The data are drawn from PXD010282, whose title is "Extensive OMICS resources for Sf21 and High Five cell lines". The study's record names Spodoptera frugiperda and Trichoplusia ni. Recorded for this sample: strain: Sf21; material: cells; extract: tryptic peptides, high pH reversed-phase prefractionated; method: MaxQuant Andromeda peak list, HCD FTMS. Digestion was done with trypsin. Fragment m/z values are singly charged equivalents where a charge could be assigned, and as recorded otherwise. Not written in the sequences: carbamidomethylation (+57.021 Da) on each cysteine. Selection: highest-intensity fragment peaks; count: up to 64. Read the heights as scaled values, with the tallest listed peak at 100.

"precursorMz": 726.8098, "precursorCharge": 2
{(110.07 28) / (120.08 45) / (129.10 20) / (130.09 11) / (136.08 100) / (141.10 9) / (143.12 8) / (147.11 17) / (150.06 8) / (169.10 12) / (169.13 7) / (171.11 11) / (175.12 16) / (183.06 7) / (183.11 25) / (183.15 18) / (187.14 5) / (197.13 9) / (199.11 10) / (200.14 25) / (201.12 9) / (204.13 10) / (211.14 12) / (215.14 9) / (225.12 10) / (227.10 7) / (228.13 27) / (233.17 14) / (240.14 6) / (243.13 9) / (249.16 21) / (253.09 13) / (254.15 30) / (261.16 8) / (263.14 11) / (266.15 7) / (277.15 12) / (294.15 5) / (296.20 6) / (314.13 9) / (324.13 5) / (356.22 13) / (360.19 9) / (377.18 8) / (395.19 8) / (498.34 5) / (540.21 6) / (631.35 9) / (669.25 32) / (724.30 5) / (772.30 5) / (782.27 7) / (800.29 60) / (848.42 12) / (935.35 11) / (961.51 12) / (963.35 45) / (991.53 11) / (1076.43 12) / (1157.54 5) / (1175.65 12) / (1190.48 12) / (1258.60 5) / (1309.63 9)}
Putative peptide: HDASEEMYLNIM [secure, 99%]
Molecular formula: C61H93N15O22S2
Calculated monoisotopic mass: 1451.6061 Da
Error: -0.7 ppm
Bond coverage: 9 of 11
Measured neutral mass: 1451.605 Da
Order taken from the database: H1-D2, S4-E5
Labelled peaks:
m/z 110.07: imm. H
m/z 136.08: imm. Y
m/z 150.06: y1
m/z 253.09: b2
m/z 263.14: y2
m/z 324.13: b3
m/z 377.18: y3
m/z 540.21: b5
m/z 669.25: b6
m/z 772.30: a7
m/z 782.27: b7-H2O
m/z 800.29: b7
m/z 935.35: a8
m/z 963.35: b8
m/z 1076.43: b9
m/z 1190.48: b10